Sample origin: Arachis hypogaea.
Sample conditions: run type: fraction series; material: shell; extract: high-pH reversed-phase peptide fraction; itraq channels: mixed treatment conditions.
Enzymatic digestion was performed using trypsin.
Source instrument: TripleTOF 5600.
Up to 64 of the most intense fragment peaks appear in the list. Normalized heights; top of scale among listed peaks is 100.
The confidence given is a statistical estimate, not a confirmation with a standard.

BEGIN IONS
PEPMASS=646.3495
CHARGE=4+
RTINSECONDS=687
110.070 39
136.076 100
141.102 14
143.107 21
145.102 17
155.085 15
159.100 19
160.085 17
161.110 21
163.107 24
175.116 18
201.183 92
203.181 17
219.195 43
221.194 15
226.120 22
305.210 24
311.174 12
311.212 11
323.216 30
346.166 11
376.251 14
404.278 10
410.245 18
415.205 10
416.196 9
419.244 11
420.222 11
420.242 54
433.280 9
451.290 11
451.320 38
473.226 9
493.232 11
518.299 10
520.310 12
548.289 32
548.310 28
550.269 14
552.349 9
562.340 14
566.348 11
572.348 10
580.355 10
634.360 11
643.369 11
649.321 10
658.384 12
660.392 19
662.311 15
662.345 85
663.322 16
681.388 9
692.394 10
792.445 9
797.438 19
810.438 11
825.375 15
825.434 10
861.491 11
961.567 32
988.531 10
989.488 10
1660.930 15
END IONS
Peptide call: [iTRAQ8plex]-DQNYPGAIAIHHPNVAEK[iTRAQ8plex]
How sure: 0.90
Runners-up: -
Molecular formula: C101[13C]14H180N32[15N]2O33 | Precursor error: -6.7 ppm | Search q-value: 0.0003 | Protein match: Protease 1 (P15636) | Residues: 343-360 | Species: Achromobacter lyticus | Order taken from the database: Q2-N3, Y4-P5, G6-H12, P13-A16
Annotation: 110.070 is immonium H | 136.076 is immonium Y | 226.120 is PGA internal | 311.174 is PNV internal | 420.242 is b_1 | 451.320 is y_1 | 520.310 is a_2 | 580.355 is y_2 | 662.345 is b_3 | 961.567 is y_6 | 1660.930 is y_13